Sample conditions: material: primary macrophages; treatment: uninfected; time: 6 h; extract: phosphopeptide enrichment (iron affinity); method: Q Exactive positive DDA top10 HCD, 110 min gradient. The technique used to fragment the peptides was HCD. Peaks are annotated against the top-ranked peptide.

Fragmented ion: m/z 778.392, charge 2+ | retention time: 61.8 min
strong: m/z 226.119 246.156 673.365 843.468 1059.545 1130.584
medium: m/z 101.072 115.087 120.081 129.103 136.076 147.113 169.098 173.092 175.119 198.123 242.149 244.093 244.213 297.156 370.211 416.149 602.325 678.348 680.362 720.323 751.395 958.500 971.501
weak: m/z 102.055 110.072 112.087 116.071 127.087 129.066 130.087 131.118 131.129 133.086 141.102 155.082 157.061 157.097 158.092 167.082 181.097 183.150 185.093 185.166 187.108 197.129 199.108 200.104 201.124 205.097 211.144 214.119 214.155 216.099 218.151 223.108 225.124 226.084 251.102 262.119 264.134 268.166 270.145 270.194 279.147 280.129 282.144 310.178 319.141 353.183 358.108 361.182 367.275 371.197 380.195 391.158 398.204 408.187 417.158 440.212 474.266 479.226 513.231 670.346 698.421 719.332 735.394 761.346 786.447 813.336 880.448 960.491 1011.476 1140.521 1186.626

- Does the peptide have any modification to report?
  No, nothing to report.

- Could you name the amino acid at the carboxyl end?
  Arginine [R].

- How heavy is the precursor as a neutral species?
  Taking the proton mass 1.00728 off the m/z and then multiplying by 2 gives 1554.769 Da.

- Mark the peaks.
  175.119 y1; 246.156 y2; 361.182 y3; 474.266 y4; 602.325 y6; 673.365 y7; 786.447 y8; 843.468 y9; 958.500 y10; 1059.545 y11; 1130.584 y12; 678.348 y14++; 1011.476 b11; 158.092 y1-NH3; 280.129 b3-H2O; 408.187 b4-H2O; 479.226 b5-H2O; 102.055 a1; 173.092 a2; 270.145 a3; 200.104 internal AGA; 242.149 internal GLA; 297.156 internal APQ; 398.204 internal PQAT; 513.231 internal PQATD; 101.072 imm(Q); 112.087 imm(R-NH3)

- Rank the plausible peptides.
  1) EAPQATDGLAGALDAR	very strong

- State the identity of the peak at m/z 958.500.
  The ion at m/z 958.500 is y10, corresponding to the last 10 residues (DGLAGALDAR), charge 1+.

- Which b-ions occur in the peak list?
  b11.

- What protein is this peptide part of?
  Target of Myb1 membrane trafficking protein (TOM1, O60784), residues 387 to 402.